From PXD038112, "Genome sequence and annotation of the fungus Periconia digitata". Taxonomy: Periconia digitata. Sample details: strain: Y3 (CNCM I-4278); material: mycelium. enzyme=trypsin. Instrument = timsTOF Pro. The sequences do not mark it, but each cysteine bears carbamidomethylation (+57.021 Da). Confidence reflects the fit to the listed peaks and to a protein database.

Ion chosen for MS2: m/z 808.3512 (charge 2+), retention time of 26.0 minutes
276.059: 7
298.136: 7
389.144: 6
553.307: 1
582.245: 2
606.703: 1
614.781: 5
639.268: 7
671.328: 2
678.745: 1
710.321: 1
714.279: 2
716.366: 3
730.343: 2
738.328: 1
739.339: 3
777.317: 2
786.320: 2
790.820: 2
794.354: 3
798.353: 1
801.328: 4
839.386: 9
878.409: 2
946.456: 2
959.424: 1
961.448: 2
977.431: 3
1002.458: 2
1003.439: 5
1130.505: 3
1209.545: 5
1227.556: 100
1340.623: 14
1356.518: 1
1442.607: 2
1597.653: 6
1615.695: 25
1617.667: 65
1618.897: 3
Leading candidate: DCIPQYTVGYEDR, confident, 99%
PTMs: only the fixed ones
Molecular formula: C69H102N18O25S
Calculated monoisotopic mass: 1614.6984 Da
Matched intensity: 59%
Backbone bonds with an ion: 8 of 12
From protein: Protoporphyrinogen oxidase (PDIGIT_LOCUS8592, A0A9W4XKP9)
Taxon: Periconia digitata
Labelled peaks: 276.059 [b2], 389.144 [b3], 582.245 [y4], 639.268 [y5], 738.328 [y6], 777.317 [b6], 839.386 [y7], 959.424 [b8-H2O], 977.431 [b8], 1002.458 [y8], 1130.505 [y9], 1209.545 [y10-H2O], 1227.556 [y10], 1340.623 [y11], 1615.695 [parent]